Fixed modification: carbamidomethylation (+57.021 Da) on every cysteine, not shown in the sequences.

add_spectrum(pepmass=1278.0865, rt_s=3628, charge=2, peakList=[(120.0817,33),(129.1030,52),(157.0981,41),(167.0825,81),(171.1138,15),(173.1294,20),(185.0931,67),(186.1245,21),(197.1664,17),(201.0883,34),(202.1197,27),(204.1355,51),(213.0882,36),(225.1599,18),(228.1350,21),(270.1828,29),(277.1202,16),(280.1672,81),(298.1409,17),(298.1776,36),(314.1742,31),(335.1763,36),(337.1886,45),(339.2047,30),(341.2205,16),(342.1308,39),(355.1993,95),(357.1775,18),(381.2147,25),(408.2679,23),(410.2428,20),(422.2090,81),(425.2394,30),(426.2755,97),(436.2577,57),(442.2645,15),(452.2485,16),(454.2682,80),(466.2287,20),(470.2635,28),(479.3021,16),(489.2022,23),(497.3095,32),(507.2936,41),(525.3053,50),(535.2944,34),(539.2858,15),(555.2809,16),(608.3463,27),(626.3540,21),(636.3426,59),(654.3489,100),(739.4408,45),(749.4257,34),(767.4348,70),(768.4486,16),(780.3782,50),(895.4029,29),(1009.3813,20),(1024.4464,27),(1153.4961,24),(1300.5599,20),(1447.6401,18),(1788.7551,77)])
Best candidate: PSLGVAELPDEFFEEDNMLSMGK (0.90)
PTMs: none; Error: -0.9 ppm; Matched intensity: 83%; Source protein: ATPase GET3 (GET3, O43681); Position in protein: 107-129; Species: Homo sapiens; Neutral mass: 2554.158 Da
Assigned peaks: 654.3489 b7, 426.2755 a5, 355.1993 b4, 280.1672 b3-H2O, 422.2090 y4, 167.0825 b2-H2O, 454.2682 b5, 1788.7551 y15, 767.4348 b8, 185.0931 b2, 636.3426 b7-H2O, 436.2577 b5-H2O, 129.1030 y1-H2O, 204.1355 y2, 780.3782 y7, 525.3053 b6, 739.4408 a8, 337.1886 b4-H2O, 507.2936 b6-H2O, 157.0981 a2, 342.1308 int. PDE, 298.1776 b3, 335.1763 y3, 213.0882 int. PD, 749.4257 b8-H2O, 201.0883 int. AE, 535.2944 y5, 120.0817 imm(F), 497.3095 a6, 314.1742 int. AEL, 270.1828 a3, 895.4029 y8, 1024.4464 y9, 1153.4961 y10, 489.2022 int. PDEF, 626.3540 a7, 228.1350 int. GVA, 186.1245 y2-H2O, 1300.5599 y11, 1447.6401 y12, 357.1775 int. GVAE, 277.1202 int. EF, 341.2205 int. LGVA, 171.1138 int. LG

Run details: Taxon: Homo sapiens. Which fragmentation method? HCD.